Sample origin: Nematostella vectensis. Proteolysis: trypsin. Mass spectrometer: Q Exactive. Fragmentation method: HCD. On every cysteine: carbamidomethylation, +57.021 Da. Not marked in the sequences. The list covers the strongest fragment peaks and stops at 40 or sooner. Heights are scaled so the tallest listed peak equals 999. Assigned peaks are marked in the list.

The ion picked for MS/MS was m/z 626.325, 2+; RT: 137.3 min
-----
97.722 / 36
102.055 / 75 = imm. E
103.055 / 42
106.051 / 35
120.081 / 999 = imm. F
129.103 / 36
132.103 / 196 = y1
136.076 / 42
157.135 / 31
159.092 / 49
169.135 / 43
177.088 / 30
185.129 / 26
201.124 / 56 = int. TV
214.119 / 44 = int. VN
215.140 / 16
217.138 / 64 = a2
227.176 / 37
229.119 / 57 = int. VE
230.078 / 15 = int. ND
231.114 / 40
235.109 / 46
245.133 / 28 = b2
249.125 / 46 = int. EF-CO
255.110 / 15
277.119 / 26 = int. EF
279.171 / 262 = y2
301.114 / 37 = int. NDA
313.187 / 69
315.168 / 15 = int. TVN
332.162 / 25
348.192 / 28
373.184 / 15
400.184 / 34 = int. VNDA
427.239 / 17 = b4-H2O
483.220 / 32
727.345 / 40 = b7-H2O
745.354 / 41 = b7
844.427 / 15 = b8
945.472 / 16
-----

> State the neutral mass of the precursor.
1250.635 Da [(m/z − 1.00728) × 2].

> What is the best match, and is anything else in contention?
IMTVNDAVEFL
Chance of being right: 99%

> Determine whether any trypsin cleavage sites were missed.
None.

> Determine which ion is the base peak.
The signal at m/z 120.081 corresponds to imm. F, namely the immonium ion of phenylalanine.

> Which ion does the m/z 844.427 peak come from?
The ion at m/z 844.427 is b8, corresponding to the first 8 residues (IMTVNDAV), charge 1+.

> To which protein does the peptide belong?
Acyl carrier protein (NEMVEDRAFT_v1g236403, A7RJH5), residues 132 to 142.